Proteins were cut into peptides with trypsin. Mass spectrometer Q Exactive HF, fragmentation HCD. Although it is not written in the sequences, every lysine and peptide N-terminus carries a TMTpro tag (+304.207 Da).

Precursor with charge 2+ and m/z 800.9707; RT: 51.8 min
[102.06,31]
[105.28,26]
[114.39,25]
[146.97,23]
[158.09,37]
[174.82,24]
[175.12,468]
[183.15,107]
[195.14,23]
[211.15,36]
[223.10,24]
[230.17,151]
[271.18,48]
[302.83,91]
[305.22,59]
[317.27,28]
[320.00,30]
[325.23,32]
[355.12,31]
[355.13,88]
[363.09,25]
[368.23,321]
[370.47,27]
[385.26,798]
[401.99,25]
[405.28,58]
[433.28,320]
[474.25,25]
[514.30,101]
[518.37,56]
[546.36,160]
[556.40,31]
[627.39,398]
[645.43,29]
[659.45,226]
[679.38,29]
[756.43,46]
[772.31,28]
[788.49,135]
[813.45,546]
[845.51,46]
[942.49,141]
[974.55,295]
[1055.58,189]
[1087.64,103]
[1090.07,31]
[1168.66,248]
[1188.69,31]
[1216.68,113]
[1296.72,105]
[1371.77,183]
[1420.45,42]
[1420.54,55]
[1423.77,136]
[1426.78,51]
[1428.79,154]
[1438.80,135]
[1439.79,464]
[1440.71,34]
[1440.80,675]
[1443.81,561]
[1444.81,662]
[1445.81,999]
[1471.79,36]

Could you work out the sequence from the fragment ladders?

For the precursor at m/z 800.9707 in charge state 2+, the neutral mass is 1599.927 Da.

Here is the y series, read from the C-terminus and starting from water plus a proton (19.018):
y1 175.12: +156.10 = R
y3 385.26: +210.14 = a gap that could be L/I + P
y4 514.30: +129.04 = E
y5 627.39: +113.09 = L/I
y6 756.43: +129.04 = E
y7 813.45: +57.02 = G
y8 942.49: +129.04 = E
y9 1055.58: +113.09 = L/I
y10 1168.66: +113.08 = L/I
Whole peptide (MH+) minus the last y ion: 432.27 = Q with the terminal +304.21

b series, read from the N-terminus, starting from a proton (1.007):
b1 433.28: +432.27 = Q with the terminal +304.21
b2 546.36: +113.08 = L/I
b3 659.45: +113.09 = L/I
b4 788.49: +129.04 = E
b5 845.51: +57.02 = G
b6 974.55: +129.04 = E
b7 1087.64: +113.09 = L/I
b8 1216.68: +129.04 = E
MH+ - H2O - last b ion: 366.24 = a gap that this step does not resolve

Putting the steps together: QLLEGELE[210.14 Da]R. This is not a full sequence. L is written for L/I.

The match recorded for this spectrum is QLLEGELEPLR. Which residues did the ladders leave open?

210.14 Da is PL, whose residues add up to 210.137.
The peptide's calculated mass is 1599.916 Da.

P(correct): 0.99
Fragment ions:
- y3, 385.26
- y7, 813.45
- y1, 175.12
- y5, 627.39
- y3-NH3, 368.23
- b1, 433.28
- b6, 974.55
- y10, 1168.66
- b3, 659.45
- y9, 1055.58
- b2, 546.36
- y8, 942.49
- b4, 788.49
- b8, 1216.68
- internal PL-CO, 183.15
- b7, 1087.64
- y4, 514.30
- intact tag, 305.22
- a1, 405.28
- a2, 518.37
- y2-NH3, 271.18
- y6, 756.43
- b5, 845.51
- y1-NH3, 158.09
- internal PL, 211.15
- a8, 1188.69
- Imm-E, 102.06